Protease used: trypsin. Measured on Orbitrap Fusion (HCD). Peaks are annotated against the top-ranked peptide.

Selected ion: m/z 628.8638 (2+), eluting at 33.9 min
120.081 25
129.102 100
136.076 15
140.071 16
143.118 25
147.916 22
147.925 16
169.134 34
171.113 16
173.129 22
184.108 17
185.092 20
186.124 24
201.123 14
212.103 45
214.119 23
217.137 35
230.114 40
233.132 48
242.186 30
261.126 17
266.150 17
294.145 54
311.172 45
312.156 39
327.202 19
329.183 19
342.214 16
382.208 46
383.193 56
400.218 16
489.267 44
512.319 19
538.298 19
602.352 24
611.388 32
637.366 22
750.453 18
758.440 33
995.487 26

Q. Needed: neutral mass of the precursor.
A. 1255.713 Da [(m/z − 1.00728) × 2].

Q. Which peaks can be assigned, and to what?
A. b4-NH3 = 383.193, b4-H2O = 382.208, b2-H2O = 212.103, b3-H2O = 311.172, y4 = 489.267, b2 = 230.114, b3-NH3 = 312.156, y7 = 758.440, int. IK = 242.186, int. VA-CO = 143.118, int. NV-CO = 186.124, y5 = 602.352, int. NV = 214.119, b7-H2O = 637.366, int. TV-CO = 173.129, b6-H2O = 538.298, b3 = 329.183, int. VAVG = 327.202, b8-H2O = 750.453, int. VA = 171.113, b4 = 400.218, int. KNV = 342.214, int. TV = 201.123

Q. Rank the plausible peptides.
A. QTVAVGVIKNVE, probability 0.99

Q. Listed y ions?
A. y4, y5 and y7.